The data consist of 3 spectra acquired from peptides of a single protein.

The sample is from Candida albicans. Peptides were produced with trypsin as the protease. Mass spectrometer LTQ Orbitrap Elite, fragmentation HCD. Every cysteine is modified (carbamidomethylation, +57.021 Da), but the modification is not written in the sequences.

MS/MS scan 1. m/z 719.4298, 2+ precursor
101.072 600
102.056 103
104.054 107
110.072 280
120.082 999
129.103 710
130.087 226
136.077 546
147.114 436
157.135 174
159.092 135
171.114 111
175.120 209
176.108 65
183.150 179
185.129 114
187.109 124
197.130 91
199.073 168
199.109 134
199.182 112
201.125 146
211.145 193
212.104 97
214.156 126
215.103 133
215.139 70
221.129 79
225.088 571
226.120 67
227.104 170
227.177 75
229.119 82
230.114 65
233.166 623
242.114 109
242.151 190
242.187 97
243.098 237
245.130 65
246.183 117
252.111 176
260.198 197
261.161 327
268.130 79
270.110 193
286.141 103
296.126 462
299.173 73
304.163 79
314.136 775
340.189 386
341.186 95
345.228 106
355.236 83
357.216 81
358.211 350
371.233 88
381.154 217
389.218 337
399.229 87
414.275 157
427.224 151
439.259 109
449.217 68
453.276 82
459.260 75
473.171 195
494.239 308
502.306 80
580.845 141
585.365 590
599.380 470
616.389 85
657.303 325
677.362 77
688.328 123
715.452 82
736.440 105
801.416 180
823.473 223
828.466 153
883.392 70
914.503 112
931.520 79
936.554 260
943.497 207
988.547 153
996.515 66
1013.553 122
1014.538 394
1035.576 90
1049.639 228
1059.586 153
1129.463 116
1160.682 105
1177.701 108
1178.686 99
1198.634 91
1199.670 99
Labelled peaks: 147.11 is y(1); 260.20 is y(2); 599.38 is y(5); 736.44 is y(6); 823.47 is y(7); 936.55 is y(8); 1049.64 is y(9); 1177.70 is y(10); 261.16 is b(2); 389.22 is b(3); 502.31 is b(4); 129.10 is y(1)-18; 130.09 is y(1)-17; 242.19 is y(2)-18; 371.23 is y(3)-18; 1160.68 is y(10)-17; 580.85 is y(10)-17^2+; 233.17 is a(2); 340.19 is int. PIE; 355.24 is int. LQL; 453.28 is int. PIEL; 101.07 is Imm-Q; 102.06 is Imm-E; 110.07 is Imm-H; 120.08 is Imm-F
Ranking:
1. FLQLLSHPIELK, probability 99%
Probably co-isolated: NHELYPEMDIILNDTPNK [z=3] - 252.11 is b(2); 358.21 is y(3); 381.15 is b(3); 459.26 is y(4); 494.24 is b(4); 657.30 is b(5); 688.33 is y(6); 801.42 is y(7); 914.50 is y(8); 1129.46 is b(9)

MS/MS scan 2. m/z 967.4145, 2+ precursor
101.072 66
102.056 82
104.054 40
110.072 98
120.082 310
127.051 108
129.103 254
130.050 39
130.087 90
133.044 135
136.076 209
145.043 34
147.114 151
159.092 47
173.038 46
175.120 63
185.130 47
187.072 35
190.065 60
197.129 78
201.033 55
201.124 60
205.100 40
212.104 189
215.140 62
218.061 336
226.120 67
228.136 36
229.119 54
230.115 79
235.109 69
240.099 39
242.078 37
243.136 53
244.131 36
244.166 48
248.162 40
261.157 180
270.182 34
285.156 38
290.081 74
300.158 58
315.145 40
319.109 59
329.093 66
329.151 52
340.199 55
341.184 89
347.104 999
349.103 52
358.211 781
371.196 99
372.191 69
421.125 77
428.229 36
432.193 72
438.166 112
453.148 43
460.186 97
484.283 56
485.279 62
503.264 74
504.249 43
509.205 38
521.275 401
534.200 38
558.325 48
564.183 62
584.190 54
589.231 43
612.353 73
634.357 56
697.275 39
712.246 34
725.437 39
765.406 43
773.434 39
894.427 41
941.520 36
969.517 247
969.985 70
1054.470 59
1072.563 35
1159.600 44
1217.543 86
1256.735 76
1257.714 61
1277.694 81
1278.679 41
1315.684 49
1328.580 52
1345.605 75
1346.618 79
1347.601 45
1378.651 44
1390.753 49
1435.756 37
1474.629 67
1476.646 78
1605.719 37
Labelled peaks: 147.11 is y(1); 261.16 is y(2); 358.21 is y(3); 521.28 is y(4); 634.36 is y(5); 765.41 is y(6); 894.43 is y(7); 1054.47 is y(8); 1217.54 is y(9); 1345.61 is y(10); 1474.63 is y(11); 218.06 is b(2); 347.10 is b(3); 460.19 is b(4); 589.23 is b(5); 129.10 is y(1)-18; 130.09 is y(1)-17; 244.13 is y(2)-17; 340.20 is y(3)-18; 341.18 is y(3)-17; 503.26 is y(4)-18; 504.25 is y(4)-17; 1328.58 is y(10)-17; 329.09 is b(3)-18; 133.04 is a(1); 190.07 is a(2); 319.11 is a(3); 432.19 is a(4); 187.07 is int. GE; 212.10 is int. PN; 215.14 is int. EI-28; 243.14 is int. EI; 290.08 is int. CE; 300.16 is int. GEI; 371.20 is int. IEQ; 421.13 is int. CEM; 453.15 is int. YCE; 584.19 is int. YCEM; 101.07 is Imm-Q; 102.06 is Imm-E; 104.05 is Imm-M; 136.08 is Imm-Y; 1346.62 is y(10) isotope
Ranking:
1. CGEIEQYCEMIYPNK, probability 99%

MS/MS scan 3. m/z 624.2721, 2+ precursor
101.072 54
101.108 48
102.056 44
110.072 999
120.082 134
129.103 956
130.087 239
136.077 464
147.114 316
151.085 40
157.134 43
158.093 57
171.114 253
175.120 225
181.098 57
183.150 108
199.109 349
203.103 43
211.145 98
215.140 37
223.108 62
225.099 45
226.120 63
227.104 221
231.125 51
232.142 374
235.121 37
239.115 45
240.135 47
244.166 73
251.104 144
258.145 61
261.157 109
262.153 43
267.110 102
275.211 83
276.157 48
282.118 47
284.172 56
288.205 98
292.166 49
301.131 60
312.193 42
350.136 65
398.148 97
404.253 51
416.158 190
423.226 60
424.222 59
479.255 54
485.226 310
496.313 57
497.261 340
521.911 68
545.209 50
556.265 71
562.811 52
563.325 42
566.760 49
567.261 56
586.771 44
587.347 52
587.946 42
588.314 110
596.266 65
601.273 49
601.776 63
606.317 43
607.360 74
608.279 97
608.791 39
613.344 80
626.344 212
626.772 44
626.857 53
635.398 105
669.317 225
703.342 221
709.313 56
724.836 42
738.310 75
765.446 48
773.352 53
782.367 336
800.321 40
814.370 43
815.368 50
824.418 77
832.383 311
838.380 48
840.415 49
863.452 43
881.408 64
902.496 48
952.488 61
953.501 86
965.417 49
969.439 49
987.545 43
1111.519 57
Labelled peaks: 175.12 is y(1); 232.14 is y(2); 588.31 is y(5); 703.34 is y(6); 832.38 is y(7); 969.44 is y(8); 485.23 is y(8)^2+; 566.76 is y(9)^2+; 416.16 is b(3); 545.21 is b(4); 158.09 is y(1)-17; 814.37 is y(7)-18; 815.37 is y(7)-17; 398.15 is b(3)-18; 251.10 is a(2); 101.07 is Imm-Q; 102.06 is Imm-E; 110.07 is Imm-H; 136.08 is Imm-Y; 567.26 is y(9)^2+ isotope
Ranking:
1. DYHEDLQDGR, probability 99%

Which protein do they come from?
Squalene synthase ERG9 (ERG9, A0A1D8PI71).

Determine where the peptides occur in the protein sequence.
FLQLLSHPIELK (4-15), DYHEDLQDGR (227-236), CGEIEQYCEMIYPNK (374-388).

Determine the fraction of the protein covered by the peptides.
They cover 37 of 448 residues (8%).